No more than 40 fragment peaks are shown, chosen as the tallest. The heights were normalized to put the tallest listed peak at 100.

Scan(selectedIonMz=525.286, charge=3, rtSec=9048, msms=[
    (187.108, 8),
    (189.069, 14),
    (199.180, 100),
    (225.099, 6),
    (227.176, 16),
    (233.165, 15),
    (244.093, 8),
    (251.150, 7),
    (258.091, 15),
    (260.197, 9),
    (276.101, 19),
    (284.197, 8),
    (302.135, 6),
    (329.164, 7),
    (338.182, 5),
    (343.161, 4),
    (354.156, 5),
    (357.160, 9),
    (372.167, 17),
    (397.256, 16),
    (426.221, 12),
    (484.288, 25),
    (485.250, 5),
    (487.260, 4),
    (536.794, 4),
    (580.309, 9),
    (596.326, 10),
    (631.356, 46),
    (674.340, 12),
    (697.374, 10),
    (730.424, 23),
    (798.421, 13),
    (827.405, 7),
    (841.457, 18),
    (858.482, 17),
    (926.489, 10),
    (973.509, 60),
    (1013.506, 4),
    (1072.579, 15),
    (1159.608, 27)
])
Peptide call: LIGMSVDQVFSHIK (firm)
Modified residues: none | Formula: C71H116N18O20S | Monoisotopic mass: 1572.8334 Da | Explained intensity: 86% | Backbone bonds with an ion: 11 of 13 | From protein: Peroxiredoxin (CT1747, Q8KBN8) | Position in protein: 65-78 | Species: Chlorobaculum tepidum
Identified fragments:
187.108  internal SV
189.069  internal GM
199.180  a2+
225.099  internal SH
227.176  b2+
244.093  internal DQ
251.150  internal HI
258.091  internal GMS-H2O
260.197  y2+
276.101  internal GMS
284.197  b3+
302.135  internal SVD
338.182  internal SHI
343.161  internal VDQ
354.156  internal FSH-H2O
372.167  internal FSH
397.256  y3+
484.288  y4+
485.250  internal FSHI
487.260  y8++
536.794  y9++
580.309  y10++
631.356  y5+
674.340  y12++
730.424  y6+
827.405  b8-NH3+
841.457  y7-NH3+
858.482  y7+
973.509  y8+
1072.579  y9+
1159.608  y10+
Probable second peptide in the scan: LFGGGDALKVDLITTAVGHGR, 4+, precursor 525.04. Ions: y4+ 426.221, y6+ 596.326, y7+ 697.374, y8+ 798.421

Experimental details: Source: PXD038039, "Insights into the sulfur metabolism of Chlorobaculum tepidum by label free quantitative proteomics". The sample derives from Chlorobaculum tepidum TLS. Recorded for this sample: material: whole cell lysate; time: 20 hours post incubation. The digestion used trypsin. Fragmentation mode: HCD.